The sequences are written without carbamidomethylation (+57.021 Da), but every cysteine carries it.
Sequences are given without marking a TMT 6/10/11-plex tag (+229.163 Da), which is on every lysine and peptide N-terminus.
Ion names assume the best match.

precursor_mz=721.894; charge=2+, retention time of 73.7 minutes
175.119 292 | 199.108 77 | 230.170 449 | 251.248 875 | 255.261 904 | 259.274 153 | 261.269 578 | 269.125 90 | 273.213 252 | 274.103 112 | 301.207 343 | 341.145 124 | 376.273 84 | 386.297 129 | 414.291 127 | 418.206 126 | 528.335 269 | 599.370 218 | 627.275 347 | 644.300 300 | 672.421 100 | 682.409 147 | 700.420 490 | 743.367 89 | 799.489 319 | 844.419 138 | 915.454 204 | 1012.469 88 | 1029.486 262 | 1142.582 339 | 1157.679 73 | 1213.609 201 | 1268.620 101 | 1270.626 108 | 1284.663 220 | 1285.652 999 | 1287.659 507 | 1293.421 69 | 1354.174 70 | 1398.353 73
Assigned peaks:
- y1, 175.12
- y3, 418.21
- y5, 644.30
- y6, 743.37
- y7, 844.42
- y8, 915.45
- y10, 1142.58
- b1, 301.21
- b2, 414.29
- b3, 528.34
- b4, 599.37
- b5, 700.42
- b6, 799.49
- y5-NH3, 627.28
- y9-NH3, 1012.47
- b5-H2O, 682.41
- a1, 273.21
- a2, 386.30
- a5, 672.42
- int. PEN, 341.15
- cleaved tag, 230.17
Ranking:
1. ALNATVPENER 0.99
Modified residues: only the fixed ones | Calculated monoisotopic mass: 1441.7728 Da | Explained intensity: 47% | Protein: Uncharacterized protein (MGAL_10B058313, A0A8B6GPE9) | Residues: 14-24 | Neutral mass: 1441.773 Da

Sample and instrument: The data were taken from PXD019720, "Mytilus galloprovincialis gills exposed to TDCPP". Organism(s): Mytilus galloprovincialis. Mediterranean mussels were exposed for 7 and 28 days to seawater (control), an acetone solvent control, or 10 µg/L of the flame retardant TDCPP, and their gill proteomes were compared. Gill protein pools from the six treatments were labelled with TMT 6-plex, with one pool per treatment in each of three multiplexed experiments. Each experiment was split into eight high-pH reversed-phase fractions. Conditions of this sample: run type: fraction series; material: gills; mixed conditions: control, solvent control (acetone) and TDCPP 10 µg/L at 7 and 28 days; extract: high pH reversed-phase peptide fraction; fraction: fraction 2. Protein digestion was performed with trypsin. Instrument = LTQ Orbitrap Elite.